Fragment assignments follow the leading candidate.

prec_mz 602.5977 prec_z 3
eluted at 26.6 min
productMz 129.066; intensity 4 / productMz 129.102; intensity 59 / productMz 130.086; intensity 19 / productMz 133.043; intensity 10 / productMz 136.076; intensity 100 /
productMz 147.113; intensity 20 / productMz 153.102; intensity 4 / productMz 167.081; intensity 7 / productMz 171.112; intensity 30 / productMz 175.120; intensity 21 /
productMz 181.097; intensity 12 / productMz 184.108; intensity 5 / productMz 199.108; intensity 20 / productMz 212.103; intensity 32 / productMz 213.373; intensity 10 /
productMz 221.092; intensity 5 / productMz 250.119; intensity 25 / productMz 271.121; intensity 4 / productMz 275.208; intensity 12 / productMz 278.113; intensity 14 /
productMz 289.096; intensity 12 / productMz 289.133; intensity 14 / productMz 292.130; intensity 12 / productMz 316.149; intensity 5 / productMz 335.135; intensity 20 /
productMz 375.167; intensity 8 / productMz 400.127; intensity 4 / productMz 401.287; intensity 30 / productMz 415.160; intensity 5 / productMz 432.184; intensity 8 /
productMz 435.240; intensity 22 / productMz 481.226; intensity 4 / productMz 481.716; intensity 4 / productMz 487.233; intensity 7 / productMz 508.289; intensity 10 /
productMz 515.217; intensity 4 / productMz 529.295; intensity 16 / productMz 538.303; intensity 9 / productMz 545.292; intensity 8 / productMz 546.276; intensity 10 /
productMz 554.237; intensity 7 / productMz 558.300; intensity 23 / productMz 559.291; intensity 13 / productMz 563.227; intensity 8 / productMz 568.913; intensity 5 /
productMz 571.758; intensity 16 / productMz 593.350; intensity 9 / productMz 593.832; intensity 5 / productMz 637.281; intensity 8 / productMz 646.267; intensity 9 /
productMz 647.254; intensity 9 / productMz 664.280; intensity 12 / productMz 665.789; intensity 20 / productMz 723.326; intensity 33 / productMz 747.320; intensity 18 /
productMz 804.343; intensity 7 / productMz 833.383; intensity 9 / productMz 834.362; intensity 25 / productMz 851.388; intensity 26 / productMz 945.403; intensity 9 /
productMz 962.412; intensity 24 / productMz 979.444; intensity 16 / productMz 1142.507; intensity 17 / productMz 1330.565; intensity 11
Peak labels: 136.076 [imm(Y)], 129.102 [y1-H2O], 723.326 [y5], 212.103 [int(PN)], 171.112 [a2], 851.388 [y6], 834.362 [y6-NH3], 250.119 [int(NY-CO)], 962.412 [y7-NH3], 435.240 [y3], 335.135 [int(NYG)], 147.113 [y1], 199.108 [b2], 665.789 [y10++], 130.086 [y1-NH3], 747.320 [y11++], 1142.507 [y8], 979.444 [y7], 571.758 [y8++], 278.113 [int(NY)], 289.133 [int(C(cam)K)], 292.130 [int(YQ)], 181.097 [b2-H2O], 664.280 [b6], 275.208 [y2], 289.096 [int(QC(cam))], 1330.565 [y10], 546.276 [y4-NH3], 133.043 [imm(C(cam))], 646.267 [b6-H2O], 647.254 [b6-NH3], 375.167 [int(PNY)], 563.227 [int(PNYGM)], 637.281 [y9++], 804.343 [y12++], 568.913 [y13+++], 221.092 [int(YG)], 184.108 [int(PN-CO)], 481.716 [y7-NH3++]
Proposed peptide: TPNYGMYQQC(cam)QC(cam)KK
Certainty: high, 99%
Molecular formula: C75H116N22O24S3
Calculated mass: 1804.7695 Da
Precursor mass error: +1.0 ppm
Bonds covered: 12 of 13
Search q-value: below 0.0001
Source protein: Cellulase (DPMN_050895, A0A9D4HNF6)
Position in protein: 185-198
Measured neutral mass: 1804.771 Da
Residues whose order the peaks leave open: C10-Q11

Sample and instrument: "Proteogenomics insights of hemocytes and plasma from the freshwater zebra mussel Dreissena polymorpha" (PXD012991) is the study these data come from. Sample source (organism): Dreissena polymorpha. Proteins were digested with trypsin. Acquisition was done on Q Exactive.